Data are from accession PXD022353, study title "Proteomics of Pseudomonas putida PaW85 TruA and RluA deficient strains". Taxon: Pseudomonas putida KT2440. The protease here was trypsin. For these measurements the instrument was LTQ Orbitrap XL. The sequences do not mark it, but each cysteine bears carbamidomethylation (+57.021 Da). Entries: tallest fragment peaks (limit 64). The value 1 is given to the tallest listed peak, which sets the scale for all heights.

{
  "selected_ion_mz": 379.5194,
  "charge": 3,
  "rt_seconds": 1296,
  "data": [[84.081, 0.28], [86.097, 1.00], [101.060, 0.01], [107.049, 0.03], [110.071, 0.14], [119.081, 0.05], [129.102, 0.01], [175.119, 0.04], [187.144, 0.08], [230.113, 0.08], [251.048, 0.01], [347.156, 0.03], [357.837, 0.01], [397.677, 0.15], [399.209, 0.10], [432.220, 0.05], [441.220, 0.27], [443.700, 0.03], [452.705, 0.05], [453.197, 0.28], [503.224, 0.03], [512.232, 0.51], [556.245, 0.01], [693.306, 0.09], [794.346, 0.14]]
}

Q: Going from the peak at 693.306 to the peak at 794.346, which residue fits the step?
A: Gap of 101.040 observed, consistent with residue mass 101.048 for threonine (T).

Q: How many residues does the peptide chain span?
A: 9 residues in total.

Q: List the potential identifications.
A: ITQTHDHRE
Reliability: 99%

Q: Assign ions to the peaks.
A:
86.097,immonium L/I
110.071,immonium H
187.144,a2
230.113,int TQ
347.156,y5^2
397.677,y6^2
441.220,y3
452.705,y7-H2O^2
453.197,y7-NH3^2
503.224,y8-H2O^2
512.232,y8^2
556.245,y4
693.306,y5
794.346,y6

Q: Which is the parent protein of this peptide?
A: DNA replication and repair protein RecF (recF, Q88RW7), residues 359 to 367.

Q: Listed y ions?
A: y3, y4, y5, y6 and y8.